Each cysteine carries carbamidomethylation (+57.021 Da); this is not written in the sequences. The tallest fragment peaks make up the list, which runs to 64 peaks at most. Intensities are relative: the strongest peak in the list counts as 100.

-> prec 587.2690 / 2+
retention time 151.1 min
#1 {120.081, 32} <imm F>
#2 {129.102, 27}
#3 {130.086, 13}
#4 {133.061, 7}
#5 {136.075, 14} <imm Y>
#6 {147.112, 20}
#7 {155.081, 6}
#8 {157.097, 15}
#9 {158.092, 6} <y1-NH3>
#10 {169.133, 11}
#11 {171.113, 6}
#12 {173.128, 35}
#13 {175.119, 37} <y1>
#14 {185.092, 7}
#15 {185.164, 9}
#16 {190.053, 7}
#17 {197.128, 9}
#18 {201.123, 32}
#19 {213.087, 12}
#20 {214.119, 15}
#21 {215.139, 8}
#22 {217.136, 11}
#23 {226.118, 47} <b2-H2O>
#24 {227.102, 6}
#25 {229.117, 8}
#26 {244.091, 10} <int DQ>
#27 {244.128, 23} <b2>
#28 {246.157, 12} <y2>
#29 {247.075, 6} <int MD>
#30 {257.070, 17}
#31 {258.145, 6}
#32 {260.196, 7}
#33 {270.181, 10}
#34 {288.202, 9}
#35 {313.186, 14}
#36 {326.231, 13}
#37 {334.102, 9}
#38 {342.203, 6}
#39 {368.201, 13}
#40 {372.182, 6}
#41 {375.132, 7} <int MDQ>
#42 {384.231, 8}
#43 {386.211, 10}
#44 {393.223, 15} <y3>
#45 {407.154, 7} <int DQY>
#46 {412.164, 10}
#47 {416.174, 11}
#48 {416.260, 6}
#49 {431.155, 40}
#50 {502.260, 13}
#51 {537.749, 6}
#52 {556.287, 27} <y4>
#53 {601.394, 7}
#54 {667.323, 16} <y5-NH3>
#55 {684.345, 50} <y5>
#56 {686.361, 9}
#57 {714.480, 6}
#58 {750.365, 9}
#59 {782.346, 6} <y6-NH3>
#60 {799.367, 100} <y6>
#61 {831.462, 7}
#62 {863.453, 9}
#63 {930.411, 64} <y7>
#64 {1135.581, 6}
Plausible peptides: {"[+43.0058]-SLMDQYFAR": "99%"}
Mods: carbamylation on the N-terminus
Molecular formula: C51H76N14O16S
Theoretical neutral mass: 1172.5284 Da
Explained intensity: 47%
Cleavages seen: 7 of 8
Source protein: Eukaryotic translation initiation factor 4 gamma 2 (EIF4G2, P78344)
Residues: 272-280

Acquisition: Sample: Homo sapiens. The sample: run type: fraction series; strain: HEK293; material: cells; dose: 250 µg peptide; fraction: 01. The proteins had been digested by trypsin. The method of fragmentation was HCD.